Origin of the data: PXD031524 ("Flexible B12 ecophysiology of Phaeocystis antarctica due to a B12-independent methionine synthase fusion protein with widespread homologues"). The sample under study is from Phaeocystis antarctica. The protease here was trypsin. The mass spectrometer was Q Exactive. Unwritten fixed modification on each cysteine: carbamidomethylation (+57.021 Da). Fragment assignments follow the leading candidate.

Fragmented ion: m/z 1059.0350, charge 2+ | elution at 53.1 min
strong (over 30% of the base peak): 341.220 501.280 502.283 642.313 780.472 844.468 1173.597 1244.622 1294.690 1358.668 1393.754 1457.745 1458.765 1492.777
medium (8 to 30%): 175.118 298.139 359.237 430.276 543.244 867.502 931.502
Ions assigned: 175.12 is y1 +R, 359.24 is y3 +AI, 430.28 is y4 +A, 844.47 is y8, 931.50 is y9 +S, 1173.60 is y11 +NQ, 1244.62 is y12 +A, 1358.67 is y13 +N, 1457.75 is y14 +V, 780.47 is y8-CH4SO, 867.50 is y9-CH4SO, 1393.75 is y14-CH4SO, 543.24 is b6-H2O, 642.31 is b7-H2O
Possible sequences:
#1 ETATSAVVNANQSPGM[Oxidation]LAAIR | 0.90
Modifications: oxidation on M16
Chemical formula: C87H149N27O32S
Precursor mass error: -1.3 ppm
Bond coverage: 9 of 20
Protein: Malate dehydrogenase (PANT1444_LOCUS4960, A0A7S0E7G3)
Protein positions: 112-132
Protein's organism: Phaeocystis antarctica
Precursor neutral mass: 2116.055 Da
Residues the ladder does not order: E1-V7, N11-Q12, P14-L17, A19-I20